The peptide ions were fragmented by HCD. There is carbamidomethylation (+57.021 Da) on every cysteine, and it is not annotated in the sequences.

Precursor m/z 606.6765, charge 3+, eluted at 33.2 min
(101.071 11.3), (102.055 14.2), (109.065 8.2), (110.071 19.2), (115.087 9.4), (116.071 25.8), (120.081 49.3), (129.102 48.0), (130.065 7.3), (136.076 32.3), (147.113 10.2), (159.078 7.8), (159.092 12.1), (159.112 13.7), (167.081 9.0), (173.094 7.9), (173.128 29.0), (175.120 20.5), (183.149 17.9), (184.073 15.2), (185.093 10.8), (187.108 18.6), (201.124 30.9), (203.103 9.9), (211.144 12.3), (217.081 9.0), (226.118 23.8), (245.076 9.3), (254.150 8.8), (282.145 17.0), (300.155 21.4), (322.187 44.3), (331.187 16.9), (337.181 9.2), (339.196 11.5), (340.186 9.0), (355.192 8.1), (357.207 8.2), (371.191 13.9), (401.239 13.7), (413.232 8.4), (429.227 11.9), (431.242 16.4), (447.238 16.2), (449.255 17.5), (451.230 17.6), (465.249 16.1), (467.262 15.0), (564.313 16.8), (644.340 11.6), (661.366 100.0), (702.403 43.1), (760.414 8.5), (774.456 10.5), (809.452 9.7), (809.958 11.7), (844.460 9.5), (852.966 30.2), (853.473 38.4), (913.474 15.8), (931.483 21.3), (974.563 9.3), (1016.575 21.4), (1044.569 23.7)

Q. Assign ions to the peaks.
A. immonium E (102.055) | immonium F (120.081) | SV-28 internal (159.112) | a2 (173.128) | y1 (175.120) | LP-28 internal (183.149) | SV internal (187.108) | b2 (201.124) | LP internal (211.144) | y3^2 (226.118) | y2 (322.187) | y5^2 (331.187) | PLE internal (340.186) | y3 (451.230) | y4 (564.313) | y5-17 (644.340) | y5 (661.366) | y12^2 (702.403) | y6 (774.456) | y14^2 (809.452) | y14^2+i (809.958) | b8 (844.460) | y15^2 (852.966) | y15^2+i (853.473) | b9-18 (913.474) | b9 (931.483) | y8 (974.563) | a10 (1016.575) | b10 (1044.569)

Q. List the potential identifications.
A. ISVDSRSVSLLPLEFR, 99%

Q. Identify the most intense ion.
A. The peak at m/z 661.366 is y5: the last 5 residues (PLEFR), charge 1+.

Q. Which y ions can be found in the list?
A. y1, y2, y3, y4, y5, y6, y8, y12, y14 and y15.

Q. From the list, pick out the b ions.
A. b2, b8, b9 and b10.

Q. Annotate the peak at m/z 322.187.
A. At m/z 322.187: y2, corresponding to the last 2 residues (FR), charge 1+.